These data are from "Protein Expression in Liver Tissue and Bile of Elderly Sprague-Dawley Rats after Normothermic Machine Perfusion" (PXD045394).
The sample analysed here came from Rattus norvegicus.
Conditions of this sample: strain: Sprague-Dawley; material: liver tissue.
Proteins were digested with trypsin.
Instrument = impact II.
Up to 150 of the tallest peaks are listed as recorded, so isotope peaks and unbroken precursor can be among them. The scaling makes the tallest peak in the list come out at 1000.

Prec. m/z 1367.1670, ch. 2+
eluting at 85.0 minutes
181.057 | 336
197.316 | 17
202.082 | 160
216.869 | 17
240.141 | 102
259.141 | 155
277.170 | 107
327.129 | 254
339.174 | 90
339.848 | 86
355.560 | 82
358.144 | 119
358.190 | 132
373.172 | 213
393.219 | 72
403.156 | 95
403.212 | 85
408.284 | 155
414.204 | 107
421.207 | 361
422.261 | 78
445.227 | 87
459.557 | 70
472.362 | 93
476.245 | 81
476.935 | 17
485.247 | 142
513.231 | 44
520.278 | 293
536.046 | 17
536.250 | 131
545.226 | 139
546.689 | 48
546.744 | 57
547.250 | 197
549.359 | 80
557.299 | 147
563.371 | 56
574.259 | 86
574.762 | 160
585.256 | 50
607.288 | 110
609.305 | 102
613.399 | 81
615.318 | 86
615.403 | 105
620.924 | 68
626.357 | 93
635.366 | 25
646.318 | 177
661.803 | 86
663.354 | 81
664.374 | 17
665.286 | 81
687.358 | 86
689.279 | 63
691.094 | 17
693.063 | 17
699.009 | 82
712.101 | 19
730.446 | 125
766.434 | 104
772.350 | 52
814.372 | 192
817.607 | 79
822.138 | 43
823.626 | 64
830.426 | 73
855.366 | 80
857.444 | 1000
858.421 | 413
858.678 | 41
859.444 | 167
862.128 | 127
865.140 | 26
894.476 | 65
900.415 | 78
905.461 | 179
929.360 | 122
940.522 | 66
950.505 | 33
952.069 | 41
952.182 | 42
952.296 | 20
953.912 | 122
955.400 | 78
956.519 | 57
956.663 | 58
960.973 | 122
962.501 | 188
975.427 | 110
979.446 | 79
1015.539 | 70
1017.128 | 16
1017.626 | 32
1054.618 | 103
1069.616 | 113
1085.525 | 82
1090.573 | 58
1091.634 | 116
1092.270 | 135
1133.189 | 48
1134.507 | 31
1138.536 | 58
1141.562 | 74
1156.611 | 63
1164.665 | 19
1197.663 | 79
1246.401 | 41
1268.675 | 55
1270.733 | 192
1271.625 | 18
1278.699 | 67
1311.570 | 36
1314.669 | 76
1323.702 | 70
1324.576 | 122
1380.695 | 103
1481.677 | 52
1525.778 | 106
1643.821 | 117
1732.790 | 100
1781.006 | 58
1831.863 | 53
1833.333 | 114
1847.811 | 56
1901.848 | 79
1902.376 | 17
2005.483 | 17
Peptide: [Carbamyl]-TIYVSGQIGMDPSSGQLVPGGVAEEAK
Confidence: possible, 40%
Not ruled out: none in contention
Neutral mass: 2732.319 Da
Ion assignments: 393.219: a3, 421.207: b3, 476.245: y4, 520.278: b4, 646.318: b6-H2O, 857.444: y9, 905.461: b8, 956.519: y10, 962.501: b9, 1069.616: y11, 1197.663: y12, 1323.702: y14-H2O, 1525.778: y16